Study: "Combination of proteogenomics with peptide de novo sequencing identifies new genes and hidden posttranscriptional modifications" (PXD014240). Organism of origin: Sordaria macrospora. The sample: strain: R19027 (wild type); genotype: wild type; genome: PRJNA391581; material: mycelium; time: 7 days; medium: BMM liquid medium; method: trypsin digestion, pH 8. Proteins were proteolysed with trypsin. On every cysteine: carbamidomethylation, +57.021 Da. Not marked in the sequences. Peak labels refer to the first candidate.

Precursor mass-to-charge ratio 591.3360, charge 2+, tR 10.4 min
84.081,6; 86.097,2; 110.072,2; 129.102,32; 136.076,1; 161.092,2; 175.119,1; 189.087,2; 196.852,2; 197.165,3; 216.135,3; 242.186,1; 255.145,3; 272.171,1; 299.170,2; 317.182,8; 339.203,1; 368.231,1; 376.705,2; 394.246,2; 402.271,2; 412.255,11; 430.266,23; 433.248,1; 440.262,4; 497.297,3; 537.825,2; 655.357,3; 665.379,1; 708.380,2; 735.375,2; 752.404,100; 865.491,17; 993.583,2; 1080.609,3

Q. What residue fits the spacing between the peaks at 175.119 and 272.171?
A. Gap of 97.052 observed, consistent with residue mass 97.053 for proline (P).

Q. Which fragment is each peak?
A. 175.12 = y(1), 272.17 = y(2), 440.26 = y(4), 655.36 = y(6), 752.40 = y(7), 376.71 = y(7)²⁺, 865.49 = y(8), 433.25 = y(8)²⁺, 993.58 = y(9), 497.30 = y(9)²⁺, 1080.61 = y(10), 189.09 = b(2), 317.18 = b(3), 430.27 = b(4), 255.15 = y(2)-NH3, 735.38 = y(7)-NH3, 299.17 = b(3)-H2O, 412.26 = b(4)-H2O, 161.09 = a(2), 402.27 = a(4), 216.14 = int SK, 242.19 = int KL, 84.08 = immonium K-NH3, 86.10 = immonium L/I

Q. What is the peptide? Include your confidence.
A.
1) TSKLPNTPAPR, 0.99

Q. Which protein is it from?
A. Uncharacterized protein (SMACR_03183, A0A8S8ZYU0), residues 149 to 159.

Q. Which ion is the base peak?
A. The peak at m/z 752.404 is y(7): the last 7 residues (PNTPAPR), charge 1+.

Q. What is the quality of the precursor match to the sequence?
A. theoretical_mz=591.3355; error=+0.9 ppm.